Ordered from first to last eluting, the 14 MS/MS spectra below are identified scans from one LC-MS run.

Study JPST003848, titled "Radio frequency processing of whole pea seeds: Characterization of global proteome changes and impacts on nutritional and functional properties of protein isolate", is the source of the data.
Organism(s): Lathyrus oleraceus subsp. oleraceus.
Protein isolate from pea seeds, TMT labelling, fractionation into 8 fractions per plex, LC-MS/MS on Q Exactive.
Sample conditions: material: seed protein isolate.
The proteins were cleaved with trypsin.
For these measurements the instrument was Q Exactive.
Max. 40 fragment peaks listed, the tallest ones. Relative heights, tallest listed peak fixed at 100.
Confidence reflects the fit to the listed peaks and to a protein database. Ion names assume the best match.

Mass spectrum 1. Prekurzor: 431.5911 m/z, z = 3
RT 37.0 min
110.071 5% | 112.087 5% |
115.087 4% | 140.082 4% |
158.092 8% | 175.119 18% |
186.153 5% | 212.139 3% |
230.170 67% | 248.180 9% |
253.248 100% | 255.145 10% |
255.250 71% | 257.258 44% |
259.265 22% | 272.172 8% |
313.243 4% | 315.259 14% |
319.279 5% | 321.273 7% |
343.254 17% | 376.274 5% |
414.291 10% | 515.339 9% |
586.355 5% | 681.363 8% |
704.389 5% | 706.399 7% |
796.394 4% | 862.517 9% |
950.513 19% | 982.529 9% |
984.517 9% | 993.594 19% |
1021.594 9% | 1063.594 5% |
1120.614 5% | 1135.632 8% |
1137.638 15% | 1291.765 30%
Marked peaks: intact tag (230.170) | y(6) (950.513) | a(5) (993.594) | y(1) (175.119) | b(1) (343.254) | a(1) (315.259) | b(2) (414.291) | y(2)-NH3 (255.145) | b(5) (1021.594) | b(3) (515.339) | y(2) (272.172) | y(1)-NH3 (158.092) | R-NH3 immonium (112.087)
Top hit: [+229.1629]-IATC[+45.9877]K[+229.1629]PR
Probability correct: 0.90

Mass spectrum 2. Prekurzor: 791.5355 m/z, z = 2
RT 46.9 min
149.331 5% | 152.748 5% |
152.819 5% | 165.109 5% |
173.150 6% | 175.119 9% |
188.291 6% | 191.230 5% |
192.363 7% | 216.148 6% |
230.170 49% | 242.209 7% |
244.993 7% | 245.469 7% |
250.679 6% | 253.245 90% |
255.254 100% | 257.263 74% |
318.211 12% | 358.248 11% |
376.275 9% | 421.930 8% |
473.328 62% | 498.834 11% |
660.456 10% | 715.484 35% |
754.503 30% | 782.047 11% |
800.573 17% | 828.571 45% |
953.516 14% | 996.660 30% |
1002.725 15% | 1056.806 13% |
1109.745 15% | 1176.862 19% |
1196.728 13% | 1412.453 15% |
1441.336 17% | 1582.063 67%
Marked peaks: precursor (1582.063) | y(2) (473.328) | intact tag (230.170) | b(4) (828.571) | b(3) (715.484) | b(6) (996.660) | y(5) (754.503) | a(4) (800.573) | b(7) (1109.745) | b(6)^2 (498.834) | y(1) (376.275)
Top hit: [TMT6plex]-K[TMT6plex]GAIPALPK[TMT6plex]
Probability correct: 0.99
Bonds covered: 5 of 8
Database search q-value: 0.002

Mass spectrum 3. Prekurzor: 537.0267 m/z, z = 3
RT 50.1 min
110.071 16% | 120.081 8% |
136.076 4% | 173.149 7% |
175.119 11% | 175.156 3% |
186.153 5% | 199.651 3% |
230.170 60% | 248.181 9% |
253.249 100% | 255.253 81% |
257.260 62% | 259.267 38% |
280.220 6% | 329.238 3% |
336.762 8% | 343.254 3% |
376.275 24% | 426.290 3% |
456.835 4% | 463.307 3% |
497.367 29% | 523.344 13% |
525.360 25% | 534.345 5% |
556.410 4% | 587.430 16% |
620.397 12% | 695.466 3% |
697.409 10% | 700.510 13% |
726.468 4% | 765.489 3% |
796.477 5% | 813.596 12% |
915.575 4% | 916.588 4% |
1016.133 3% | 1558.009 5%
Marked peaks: intact tag (230.170) | y(1) (376.275) | b(1) (587.430) | b(2) (700.510) | b(3) (813.596) | y(4) (697.409) | y(3) (534.345) | y(5) (796.477) | b(4)^2 (456.835) | Y immonium (136.076) | y(2) (463.307)
Top hit: [TMT6plex]-K[TMT6plex]LLVYASK[TMT6plex]
Probability correct: 0.99
Bonds covered: 7 of 7
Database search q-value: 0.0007

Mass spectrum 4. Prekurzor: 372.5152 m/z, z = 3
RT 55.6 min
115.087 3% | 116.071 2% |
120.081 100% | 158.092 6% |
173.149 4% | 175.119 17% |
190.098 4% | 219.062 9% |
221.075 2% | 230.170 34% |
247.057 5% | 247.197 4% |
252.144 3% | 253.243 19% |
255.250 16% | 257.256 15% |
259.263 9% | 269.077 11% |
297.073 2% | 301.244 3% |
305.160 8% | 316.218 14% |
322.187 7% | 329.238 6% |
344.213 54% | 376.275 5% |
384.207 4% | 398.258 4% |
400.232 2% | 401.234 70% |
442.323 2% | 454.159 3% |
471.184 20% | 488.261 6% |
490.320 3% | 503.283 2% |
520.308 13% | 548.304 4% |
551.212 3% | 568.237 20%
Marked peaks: F immonium (120.081) | b(2) (401.234) | b(1) (344.213) | intact tag (230.170) | y(3) (471.184) | y(4) (568.237) | y(1) (175.119) | a(1) (316.218) | a(3) (520.308) | internal C[+45.9877]F-CO (269.077) | internal PC[+45.9877]-CO (219.062) | y(2)-NH3 (305.160) | y(2) (322.187) | y(1)-NH3 (158.092) | internal PC[+45.9877] (247.057) | b(2)-NH3 (384.207) | b(3) (548.304) | y(4)-NH3 (551.212) | y(3)-NH3 (454.159) | internal C[+45.9877]F (297.073)
Top hit: [+229.1629]-NGFPC[+45.9877]FR
Probability correct: 0.90

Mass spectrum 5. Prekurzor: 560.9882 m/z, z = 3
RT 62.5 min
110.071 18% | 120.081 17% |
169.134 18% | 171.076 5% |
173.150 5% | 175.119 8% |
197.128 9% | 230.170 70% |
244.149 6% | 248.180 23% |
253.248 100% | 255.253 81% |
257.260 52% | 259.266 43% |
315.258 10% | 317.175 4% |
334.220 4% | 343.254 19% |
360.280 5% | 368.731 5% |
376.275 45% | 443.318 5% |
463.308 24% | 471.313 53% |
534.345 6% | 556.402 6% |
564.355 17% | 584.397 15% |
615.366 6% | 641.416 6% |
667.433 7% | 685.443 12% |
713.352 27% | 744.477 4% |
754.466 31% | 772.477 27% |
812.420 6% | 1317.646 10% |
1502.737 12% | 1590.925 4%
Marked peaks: intact tag (230.170) | b(2) (471.313) | y(1) (376.275) | b(5)-H2O (754.466) | y(4) (713.352) | b(5) (772.477) | y(2) (463.308) | b(1) (343.254) | y(3) (564.355) | b(3) (584.397) | b(4) (685.443) | a(1) (315.258) | b(4)-H2O (667.433) | y(5) (812.420) | a(3) (556.402) | a(2) (443.318) | a(5) (744.477)
Top hit: [+229.1629]-LQLTSPVC[+45.9877]TSK[+229.1629]
Probability correct: 0.90

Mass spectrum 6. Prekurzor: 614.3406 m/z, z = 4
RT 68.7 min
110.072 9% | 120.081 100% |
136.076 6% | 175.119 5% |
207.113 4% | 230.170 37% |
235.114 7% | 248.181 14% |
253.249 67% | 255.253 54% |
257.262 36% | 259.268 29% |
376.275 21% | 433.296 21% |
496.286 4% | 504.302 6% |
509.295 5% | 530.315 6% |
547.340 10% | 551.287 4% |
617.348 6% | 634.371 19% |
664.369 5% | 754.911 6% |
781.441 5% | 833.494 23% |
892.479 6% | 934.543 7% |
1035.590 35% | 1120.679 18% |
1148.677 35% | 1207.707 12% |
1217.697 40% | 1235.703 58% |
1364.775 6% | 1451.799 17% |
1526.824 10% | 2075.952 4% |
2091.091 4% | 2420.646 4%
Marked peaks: F immonium (120.081) | b(7) (1235.703) | b(7)-H2O (1217.697) | intact tag (230.170) | b(6) (1148.677) | b(5) (1035.590) | b(3) (833.494) | y(1) (376.275) | y(2) (433.296) | y(4) (634.371) | a(6) (1120.679) | b(9)-H2O (1451.799) | a(7) (1207.707) | y(3) (547.340) | b(10) (1526.824) | b(4) (934.543) | b(10)-H2O^2 (754.911) | y(3)-NH3 (530.315) | b(8)-H2O (1364.775) | y(4)-NH3 (617.348) | y(5) (781.441) | b(5)-H2O^2 (509.295)
Top hit: [TMT6plex]-K[TMT6plex]MDTTLSFSGFFSNGK[TMT6plex]
Probability correct: 0.99
Bonds covered: 11 of 15
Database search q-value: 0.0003

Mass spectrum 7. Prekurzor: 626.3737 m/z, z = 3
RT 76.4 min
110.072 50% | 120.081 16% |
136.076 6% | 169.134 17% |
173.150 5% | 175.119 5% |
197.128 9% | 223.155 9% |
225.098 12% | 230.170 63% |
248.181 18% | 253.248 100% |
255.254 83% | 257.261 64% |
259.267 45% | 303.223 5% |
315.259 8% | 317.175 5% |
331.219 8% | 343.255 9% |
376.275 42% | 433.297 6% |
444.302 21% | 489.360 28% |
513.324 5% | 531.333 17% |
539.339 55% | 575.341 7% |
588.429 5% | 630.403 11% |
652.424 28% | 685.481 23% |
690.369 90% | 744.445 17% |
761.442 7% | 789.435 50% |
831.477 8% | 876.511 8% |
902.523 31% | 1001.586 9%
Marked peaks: b(4) (690.369) | intact tag (230.170) | y(2) (539.339) | H immonium (110.072) | b(5) (789.435) | y(1) (376.275) | b(6) (902.523) | y(3) (652.424) | b(2) (444.302) | internal SH (225.098) | b(7) (1001.586) | y(5) (876.511) | b(1) (331.219) | b(3) (575.341) | a(5) (761.442) | Y immonium (136.076) | a(1) (303.223)
Top hit: [TMT6plex]-TLMDVLVSHIYK[TMT6plex]
Probability correct: 0.99
Bonds covered: 10 of 11
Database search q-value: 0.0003

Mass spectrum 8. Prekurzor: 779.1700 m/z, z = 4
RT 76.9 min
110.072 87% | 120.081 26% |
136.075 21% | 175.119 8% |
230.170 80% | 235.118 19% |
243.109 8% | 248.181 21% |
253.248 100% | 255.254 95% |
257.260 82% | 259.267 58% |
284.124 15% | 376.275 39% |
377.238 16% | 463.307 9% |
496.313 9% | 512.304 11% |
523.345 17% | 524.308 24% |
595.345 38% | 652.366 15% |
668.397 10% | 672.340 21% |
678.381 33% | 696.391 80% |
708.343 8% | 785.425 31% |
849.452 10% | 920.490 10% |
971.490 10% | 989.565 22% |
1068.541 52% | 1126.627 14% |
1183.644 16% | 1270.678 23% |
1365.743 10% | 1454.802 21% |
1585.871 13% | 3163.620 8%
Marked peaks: H immonium (110.072) | intact tag (230.170) | b(4) (696.391) | y(7) (1068.541) | y(1) (376.275) | b(3) (595.345) | b(4)-H2O (678.381) | y(4) (785.425) | F immonium (120.081) | b(2) (524.308) | b(10) (1270.678) | b(7) (989.565) | b(12) (1454.802) | y(3) (672.340) | internal HP (235.118) | y(2) (523.345) | b(9) (1183.644) | b(1) (377.238) | internal PAD (284.124) | b(8) (1126.627) | a(4) (668.397) | b(11)-H2O (1365.743) | y(6) (971.490) | a(2) (496.313) | internal NQ (243.109)
Top hit: [+229.1629]-FFATPPVHGSLANQIVHPADLC[+45.9877]FK[+229.1629]
Probability correct: 0.90

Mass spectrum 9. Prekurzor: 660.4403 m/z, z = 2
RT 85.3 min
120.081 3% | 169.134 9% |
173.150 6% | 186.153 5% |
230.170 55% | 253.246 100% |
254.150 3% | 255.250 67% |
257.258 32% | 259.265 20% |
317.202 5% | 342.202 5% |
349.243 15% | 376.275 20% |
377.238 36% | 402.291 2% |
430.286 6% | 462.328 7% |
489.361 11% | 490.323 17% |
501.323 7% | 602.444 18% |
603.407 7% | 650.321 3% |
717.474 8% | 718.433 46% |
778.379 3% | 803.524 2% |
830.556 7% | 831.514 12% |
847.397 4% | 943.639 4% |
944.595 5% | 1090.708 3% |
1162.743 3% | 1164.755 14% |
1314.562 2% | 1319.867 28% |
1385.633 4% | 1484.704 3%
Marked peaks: intact tag (230.170) | b(4) (718.433) | b(1) (377.238) | precursor (1319.867) | y(1) (376.275) | y(3) (602.444) | b(2) (490.323) | a(1) (349.243) | b(5) (831.514) | y(2) (489.361) | y(4) (717.474) | y(5) (830.556) | b(3) (603.407) | a(2) (462.328) | internal ILD (342.202) | b(6) (944.595) | y(6) (943.639) | F immonium (120.081) | a(5) (803.524)
Top hit: [TMT6plex]-FILDLLK[TMT6plex]
Probability correct: 0.98
Bonds covered: 6 of 6
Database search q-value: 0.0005

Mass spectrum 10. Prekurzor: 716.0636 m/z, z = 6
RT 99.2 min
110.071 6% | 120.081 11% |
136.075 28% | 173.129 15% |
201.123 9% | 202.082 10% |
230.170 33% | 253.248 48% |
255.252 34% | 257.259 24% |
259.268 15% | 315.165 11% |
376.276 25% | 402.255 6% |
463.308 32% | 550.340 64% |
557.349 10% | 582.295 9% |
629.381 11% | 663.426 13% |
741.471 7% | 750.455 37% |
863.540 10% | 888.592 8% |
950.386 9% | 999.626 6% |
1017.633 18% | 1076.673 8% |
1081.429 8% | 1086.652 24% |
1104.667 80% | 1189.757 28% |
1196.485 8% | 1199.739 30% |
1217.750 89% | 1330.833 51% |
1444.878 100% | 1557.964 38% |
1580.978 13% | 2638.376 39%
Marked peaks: b(9) (1444.878) | b(7) (1217.750) | b(6) (1104.667) | y(3) (550.340) | b(8) (1330.833) | b(19) (2638.376) | b(10) (1557.964) | y(5) (750.455) | intact tag (230.170) | y(2) (463.308) | b(7)-H2O (1199.739) | Y immonium (136.075) | a(7) (1189.757) | y(1) (376.276) | b(6)-H2O (1086.652) | b(5) (1017.633) | internal SL-CO (173.129) | y(4) (663.426) | internal LSN (315.165) | y(6) (863.540) | internal SN (202.082) | internal SL (201.123) | a(6) (1076.673) | b(5)-H2O (999.626) | b(3)^2 (402.255)
Top hit: [TMT6plex]-K[TMT6plex]ESLTSLLNLMAAYREEDDYTVLSNLISISSK[TMT6plex]
Probability correct: 0.90
Bonds covered: 14 of 31
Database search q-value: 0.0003

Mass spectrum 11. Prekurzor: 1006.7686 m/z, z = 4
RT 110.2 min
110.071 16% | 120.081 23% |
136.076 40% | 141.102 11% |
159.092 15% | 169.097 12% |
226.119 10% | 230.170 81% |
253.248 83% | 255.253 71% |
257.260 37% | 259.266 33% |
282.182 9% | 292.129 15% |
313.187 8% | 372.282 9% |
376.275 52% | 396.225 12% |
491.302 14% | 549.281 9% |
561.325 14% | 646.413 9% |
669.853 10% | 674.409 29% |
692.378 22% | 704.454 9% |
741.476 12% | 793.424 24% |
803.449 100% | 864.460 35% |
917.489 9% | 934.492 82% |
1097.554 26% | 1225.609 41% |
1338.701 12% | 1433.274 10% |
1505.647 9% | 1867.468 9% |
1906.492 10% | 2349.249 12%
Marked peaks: b(5) (803.449) | b(6) (934.492) | intact tag (230.170) | y(1) (376.275) | b(8) (1225.609) | Y immonium (136.076) | y(6) (864.460) | b(4) (674.409) | b(7) (1097.554) | y(5) (793.424) | F immonium (120.081) | y(4) (692.378) | W immonium (159.092) | internal YQ (292.129) | b(3) (561.325) | y(2) (491.302) | b(9) (1338.701) | internal PALN (396.225) | internal PA (169.097) | internal PA-CO (141.102) | a(4) (646.413) | y(7)-H2O (917.489) | internal PAL (282.182) | internal LQA (313.187)
Top hit: [TMT6plex]-SPFLEMYQILQAMQNQNLEPALNWAATNSDK[TMT6plex]
Probability correct: 0.90
Bonds covered: 12 of 30
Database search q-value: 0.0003

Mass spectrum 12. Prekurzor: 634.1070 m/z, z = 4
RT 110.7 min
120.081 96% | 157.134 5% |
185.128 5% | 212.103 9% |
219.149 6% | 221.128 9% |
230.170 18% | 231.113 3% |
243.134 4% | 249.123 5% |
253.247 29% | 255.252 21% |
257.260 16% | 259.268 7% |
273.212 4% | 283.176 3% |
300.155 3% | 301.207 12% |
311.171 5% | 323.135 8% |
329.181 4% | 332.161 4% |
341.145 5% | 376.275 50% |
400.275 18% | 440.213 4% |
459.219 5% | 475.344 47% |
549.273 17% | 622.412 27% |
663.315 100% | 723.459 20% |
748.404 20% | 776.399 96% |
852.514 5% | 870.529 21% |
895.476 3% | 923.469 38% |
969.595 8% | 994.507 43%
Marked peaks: b(4) (663.315) | F immonium (120.081) | b(5) (776.399) | y(1) (376.275) | y(2) (475.344) | b(7) (994.507) | b(6) (923.469) | y(3) (622.412) | y(5) (870.529) | y(4) (723.459) | a(5) (748.404) | intact tag (230.170) | b(2) (400.275) | b(3) (549.273) | b(1) (301.207) | internal FT-CO (221.128) | y(6) (969.595) | internal FT (249.123) | y(5)-H2O (852.514) | internal AL (185.128) | internal AL-CO (157.134) | internal GATV (329.181) | internal LE (243.134) | a(1) (273.212) | internal FT-H2O (231.113) | internal LEG (300.155) | a(6) (895.476)
Top hit: [+229.1629]-AVC[+45.9877]NLFALEGATVVFTFVK[+229.1629]
Probability correct: 0.90

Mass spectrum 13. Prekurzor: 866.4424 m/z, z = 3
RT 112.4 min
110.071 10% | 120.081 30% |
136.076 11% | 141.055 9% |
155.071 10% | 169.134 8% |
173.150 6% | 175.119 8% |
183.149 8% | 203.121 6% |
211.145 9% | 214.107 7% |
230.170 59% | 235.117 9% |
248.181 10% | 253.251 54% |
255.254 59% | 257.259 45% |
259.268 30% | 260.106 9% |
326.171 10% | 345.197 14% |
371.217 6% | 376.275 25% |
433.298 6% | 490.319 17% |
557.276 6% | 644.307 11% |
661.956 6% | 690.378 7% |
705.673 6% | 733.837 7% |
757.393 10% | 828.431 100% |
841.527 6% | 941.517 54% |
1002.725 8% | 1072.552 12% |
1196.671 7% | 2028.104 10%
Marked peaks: b(6) (828.431) | intact tag (230.170) | b(7) (941.517) | y(1) (376.275) | y(2) (490.319) | b(1) (345.197) | b(8) (1072.552) | b(4) (644.307) | b(5) (757.393) | b(3) (557.276)
Top hit: [TMT6plex]-DPDSIALMVM[Oxidation]QAM[Oxidation]LGSWNK[TMT6plex]
Probability correct: 0.95
Bonds covered: 9 of 18
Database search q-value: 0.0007

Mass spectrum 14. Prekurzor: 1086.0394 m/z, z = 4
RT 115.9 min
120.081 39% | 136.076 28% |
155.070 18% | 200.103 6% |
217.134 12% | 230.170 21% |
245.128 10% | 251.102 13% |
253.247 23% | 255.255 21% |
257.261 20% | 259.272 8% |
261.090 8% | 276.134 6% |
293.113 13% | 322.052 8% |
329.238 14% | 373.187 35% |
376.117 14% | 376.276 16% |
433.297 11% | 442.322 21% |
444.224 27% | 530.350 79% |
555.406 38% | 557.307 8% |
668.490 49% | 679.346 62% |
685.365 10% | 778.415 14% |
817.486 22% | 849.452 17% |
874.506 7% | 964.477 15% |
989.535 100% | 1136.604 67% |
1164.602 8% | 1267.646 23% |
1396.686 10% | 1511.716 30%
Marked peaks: b(7) (989.535) | y(3) (530.350) | b(8) (1136.604) | y(4) (679.346) | b(4) (668.490) | F immonium (120.081) | b(3) (555.406) | internal PFQ (373.187) | b(11) (1511.716) | Y immonium (136.076) | internal PFQA (444.224) | b(9) (1267.646) | b(5) (817.486) | b(2) (442.322) | intact tag (230.170) | y(6) (849.452) | y(1) (376.276) | y(7) (964.477) | y(5) (778.415) | b(1) (329.238) | internal MED (376.117) | internal YE (293.113) | internal PF-CO (217.134) | y(2) (433.297) | internal PF (245.128) | internal PFQALQ (685.365) | b(10) (1396.686) | internal PFQAL (557.307) | y(9) (1164.602) | internal ME (261.090) | internal C[+45.9877]GD (322.052) | b(6) (874.506) | internal QA (200.103) | internal FQ (276.134)
Top hit: [+229.1629]-VLLLC[+45.9877]GDFMEDYEAMVPFQALQAFGITVDAVC[+45.9877]PGK[+229.1629]
Probability correct: 0.90